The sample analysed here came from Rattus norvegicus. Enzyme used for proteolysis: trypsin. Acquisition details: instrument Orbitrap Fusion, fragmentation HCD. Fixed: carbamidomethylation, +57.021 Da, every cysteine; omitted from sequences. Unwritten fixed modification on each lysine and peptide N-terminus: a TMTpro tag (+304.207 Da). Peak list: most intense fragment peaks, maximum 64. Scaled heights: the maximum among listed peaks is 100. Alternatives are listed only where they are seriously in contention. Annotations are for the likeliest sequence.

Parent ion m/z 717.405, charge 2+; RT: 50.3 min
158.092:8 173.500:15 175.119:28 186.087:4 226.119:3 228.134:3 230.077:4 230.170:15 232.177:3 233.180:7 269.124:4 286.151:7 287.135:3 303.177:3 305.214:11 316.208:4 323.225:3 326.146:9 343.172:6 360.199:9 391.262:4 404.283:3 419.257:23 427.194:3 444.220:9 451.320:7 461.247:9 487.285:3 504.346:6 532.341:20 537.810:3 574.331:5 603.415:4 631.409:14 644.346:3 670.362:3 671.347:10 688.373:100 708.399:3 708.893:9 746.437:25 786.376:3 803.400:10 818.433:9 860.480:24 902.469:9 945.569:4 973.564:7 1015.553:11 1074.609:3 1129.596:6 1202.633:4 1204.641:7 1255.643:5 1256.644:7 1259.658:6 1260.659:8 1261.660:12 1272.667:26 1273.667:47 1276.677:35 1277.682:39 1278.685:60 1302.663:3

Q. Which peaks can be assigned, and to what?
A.
175.119,y1
303.177,y2
360.199,y3
461.247,y4
574.331,y5
688.373,y6
803.400,y7
902.469,y8
1015.553,y9
419.257,b1
532.341,b2
631.409,b3
746.437,b4
860.480,b5
973.564,b6
1074.609,b7
158.092,y1-NH3
286.151,y2-NH3
343.172,y3-NH3
444.220,y4-NH3
670.362,y6-H2O
671.347,y6-NH3
786.376,y7-NH3
391.262,a1
504.346,a2
603.415,a3
945.569,a6
708.399,parent-H2O++
708.893,parent-NH3++
186.087,int GQ
228.134,int NI
230.077,int DN
269.124,int TGQ-H2O
287.135,int TGQ
305.214,cleaved tag

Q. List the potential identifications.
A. NLVDNITGQR (confident, 99%)

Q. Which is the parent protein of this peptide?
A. Plectin (Plec, P30427), residues 4441 to 4450.

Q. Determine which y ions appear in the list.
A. y1, y2, y3, y4, y5, y6, y7, y8 and y9.

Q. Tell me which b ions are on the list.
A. b1, b2, b3, b4, b5, b6 and b7.